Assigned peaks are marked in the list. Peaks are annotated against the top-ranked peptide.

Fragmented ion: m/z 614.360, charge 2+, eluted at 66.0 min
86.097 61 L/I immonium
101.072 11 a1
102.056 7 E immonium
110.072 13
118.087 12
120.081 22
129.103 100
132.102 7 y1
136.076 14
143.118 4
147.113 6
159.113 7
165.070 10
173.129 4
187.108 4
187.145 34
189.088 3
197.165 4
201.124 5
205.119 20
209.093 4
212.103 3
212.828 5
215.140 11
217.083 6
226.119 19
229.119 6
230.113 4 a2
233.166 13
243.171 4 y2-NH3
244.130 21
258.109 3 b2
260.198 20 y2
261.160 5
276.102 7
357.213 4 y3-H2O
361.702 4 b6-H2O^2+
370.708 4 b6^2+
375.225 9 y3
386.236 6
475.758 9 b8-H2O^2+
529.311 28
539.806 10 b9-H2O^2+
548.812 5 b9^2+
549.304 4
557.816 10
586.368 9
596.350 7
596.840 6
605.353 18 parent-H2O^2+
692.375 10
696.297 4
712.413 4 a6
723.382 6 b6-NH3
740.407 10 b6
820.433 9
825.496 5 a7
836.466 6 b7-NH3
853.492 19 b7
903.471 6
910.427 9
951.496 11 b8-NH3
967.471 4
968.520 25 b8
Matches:
#1 QELRNVIDKL | near certain
Mods: none
Intensity explained: 36%
Bonds covered: 5 of 9
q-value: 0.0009
Protein: Calcium homeostasis endoplasmic reticulum protein (CHERP, Q8IWX8)
Position in protein: 10-19
Measured neutral mass: 1226.705 Da
Probable co-eluting peptide: FLM(+15.99)QYPGRSL, charge 2, m/z 614.32; its peaks: 261.160 b2 | 529.311 y5 | 692.375 y6 | 820.433 y7 | 967.471 y8

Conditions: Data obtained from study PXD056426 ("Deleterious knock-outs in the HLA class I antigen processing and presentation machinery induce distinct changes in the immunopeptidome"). Sampled organism(s): Homo sapiens. Measurement was carried out with no protease digestion. Setup: Q Exactive HF, HCD.